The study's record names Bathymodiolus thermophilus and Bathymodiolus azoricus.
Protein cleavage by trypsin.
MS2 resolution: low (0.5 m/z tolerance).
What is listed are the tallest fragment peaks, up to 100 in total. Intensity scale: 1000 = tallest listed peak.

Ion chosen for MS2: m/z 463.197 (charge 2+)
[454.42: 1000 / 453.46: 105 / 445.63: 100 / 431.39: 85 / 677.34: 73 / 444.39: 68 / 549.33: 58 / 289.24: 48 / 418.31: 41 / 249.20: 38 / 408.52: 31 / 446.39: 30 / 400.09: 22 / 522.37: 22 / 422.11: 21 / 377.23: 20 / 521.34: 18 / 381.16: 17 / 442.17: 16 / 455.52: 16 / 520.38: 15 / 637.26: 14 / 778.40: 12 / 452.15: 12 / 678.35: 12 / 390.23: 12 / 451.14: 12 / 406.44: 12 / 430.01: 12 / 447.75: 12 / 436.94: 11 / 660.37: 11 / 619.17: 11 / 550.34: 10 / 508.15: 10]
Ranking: {"M(ox)TQMENR": 0.99}
Modifications: oxidation on M1 | Monoisotopic mass: 924.3793 Da | Explained intensity: 65% | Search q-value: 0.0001 | Neutral mass: 924.379 Da
Fragment ions:
y2	289.24
y3	418.31
y4	549.33
y5	677.34
b2	249.20
b3	377.23
precursor-H2O 2+	454.42
y4 isotope	550.34
y5 isotope	678.35